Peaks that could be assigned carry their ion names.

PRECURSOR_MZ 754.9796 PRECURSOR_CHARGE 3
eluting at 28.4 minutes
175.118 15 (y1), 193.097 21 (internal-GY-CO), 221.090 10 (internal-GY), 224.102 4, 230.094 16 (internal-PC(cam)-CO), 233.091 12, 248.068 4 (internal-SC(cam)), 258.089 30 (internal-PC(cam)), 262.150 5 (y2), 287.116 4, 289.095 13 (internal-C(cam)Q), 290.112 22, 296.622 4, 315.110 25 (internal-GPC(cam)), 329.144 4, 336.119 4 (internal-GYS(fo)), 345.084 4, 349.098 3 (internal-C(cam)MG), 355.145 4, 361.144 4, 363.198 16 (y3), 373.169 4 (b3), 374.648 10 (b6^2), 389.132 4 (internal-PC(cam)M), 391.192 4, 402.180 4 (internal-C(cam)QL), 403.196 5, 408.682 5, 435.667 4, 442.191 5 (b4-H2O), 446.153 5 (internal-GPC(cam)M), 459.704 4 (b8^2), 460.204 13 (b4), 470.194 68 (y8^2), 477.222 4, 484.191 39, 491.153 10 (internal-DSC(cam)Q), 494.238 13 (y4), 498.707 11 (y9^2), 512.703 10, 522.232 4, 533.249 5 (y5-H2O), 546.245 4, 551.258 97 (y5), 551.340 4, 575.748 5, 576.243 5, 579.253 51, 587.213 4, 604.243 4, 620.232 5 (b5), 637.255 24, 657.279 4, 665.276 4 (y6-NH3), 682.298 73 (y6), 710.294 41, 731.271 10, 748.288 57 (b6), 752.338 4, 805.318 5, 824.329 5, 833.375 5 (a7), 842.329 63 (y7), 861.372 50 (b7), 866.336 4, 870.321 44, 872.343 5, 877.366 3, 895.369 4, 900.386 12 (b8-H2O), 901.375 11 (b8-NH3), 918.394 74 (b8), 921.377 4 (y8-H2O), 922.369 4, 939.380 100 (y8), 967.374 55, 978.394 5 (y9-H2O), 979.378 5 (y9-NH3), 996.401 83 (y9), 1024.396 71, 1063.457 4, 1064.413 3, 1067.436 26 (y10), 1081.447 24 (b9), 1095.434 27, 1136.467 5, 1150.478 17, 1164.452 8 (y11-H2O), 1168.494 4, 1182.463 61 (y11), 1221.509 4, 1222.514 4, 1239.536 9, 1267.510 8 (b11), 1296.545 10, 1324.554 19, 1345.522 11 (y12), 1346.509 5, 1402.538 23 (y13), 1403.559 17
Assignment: KEDSC(cam)QLGYS(fo)AGPC(cam)MGMTSR 25%; or KEDSC(cam)QLGYSAGPC(cam)MGMT(fo)SR 10%; or anything else 65%
Localization is not certain.
Neutral mass: 2261.917 Da

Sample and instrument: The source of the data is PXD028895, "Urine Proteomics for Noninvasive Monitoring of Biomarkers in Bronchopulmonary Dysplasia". Derived from Homo sapiens. Sample details: material: urine; time: within 72 hours of birth; extract: MStern Blotting tryptic digest. Digestion: trypsin. Acquired on Q Exactive with HCD.